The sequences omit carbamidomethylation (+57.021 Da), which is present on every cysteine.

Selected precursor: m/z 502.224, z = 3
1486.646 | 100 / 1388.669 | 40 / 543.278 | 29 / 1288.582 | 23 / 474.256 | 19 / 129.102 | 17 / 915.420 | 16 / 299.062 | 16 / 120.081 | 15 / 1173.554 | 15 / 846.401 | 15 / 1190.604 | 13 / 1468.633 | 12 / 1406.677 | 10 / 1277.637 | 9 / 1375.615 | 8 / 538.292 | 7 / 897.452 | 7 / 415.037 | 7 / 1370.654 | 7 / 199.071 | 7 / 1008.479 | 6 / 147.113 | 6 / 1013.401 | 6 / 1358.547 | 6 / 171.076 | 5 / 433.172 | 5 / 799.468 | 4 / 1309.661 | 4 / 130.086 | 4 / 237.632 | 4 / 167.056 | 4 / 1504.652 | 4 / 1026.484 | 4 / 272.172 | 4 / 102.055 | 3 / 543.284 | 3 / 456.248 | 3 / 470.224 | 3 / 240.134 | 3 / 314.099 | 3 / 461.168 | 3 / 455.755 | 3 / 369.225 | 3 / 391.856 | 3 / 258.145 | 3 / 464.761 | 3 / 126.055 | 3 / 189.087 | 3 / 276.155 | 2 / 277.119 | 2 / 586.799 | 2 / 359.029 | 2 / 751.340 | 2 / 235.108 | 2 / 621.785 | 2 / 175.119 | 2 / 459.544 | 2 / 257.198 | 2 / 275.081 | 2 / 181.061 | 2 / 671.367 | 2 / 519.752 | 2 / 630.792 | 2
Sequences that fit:
#1 ESDFEKKS[+79.9663]PTEK (prob. 99%)
Formula: C61H98N15O27P
Monoisotopic mass: 1503.6494 Da
Intensity explained: 50%
Bond coverage: 8 of 11
From protein: FYVE-type domain-containing protein (A0A913YXT0)
Residues: 530-541
Organism: Exaiptasia diaphana
Precursor neutral mass: 1503.650 Da
Order not fixed by the main ion series: K6-S8, P9-T10
Ion assignments: 102.055: a(1), 120.081: immonium F, 129.102: y(1)-18, 130.086: y(1)-17, 147.113: y(1), 189.087: a(2), 199.071: b(2)-18, 237.632: y(4)^2, 257.198: int(KK), 258.145: y(2)-18, 276.155: y(2), 277.119: int(FE), 314.099: b(3)-18, 391.856: y(9)^3, 456.248: y(4)-18, 461.168: b(4)-18, 464.761: y(8)-98^2, 474.256: y(4), 538.292: y(9)-98^2, 543.278: y(5)-98, 630.792: b(11)-98^2, 671.367: y(6)-98, 751.340: y(6)-18, 799.468: y(7)-98, 846.401: b(7)-18, 897.452: y(7), 1008.479: y(8)-18, 1013.401: b(8)-18, 1026.484: y(8), 1173.554: y(9), 1190.604: y(10)-98, 1277.637: y(11)-98, 1288.582: y(10), 1358.547: b(11), 1375.615: y(11), 1504.652: prec

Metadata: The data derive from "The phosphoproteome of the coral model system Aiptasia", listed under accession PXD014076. The sample was prepared from Exaiptasia diaphana. Recorded for this sample: material: whole anemones; extract: TiO2 phosphopeptide enrichment after high pH fractionation. enzyme=trypsin. Where isotope peaks gave a fragment's charge, it was converted to its singly charged m/z.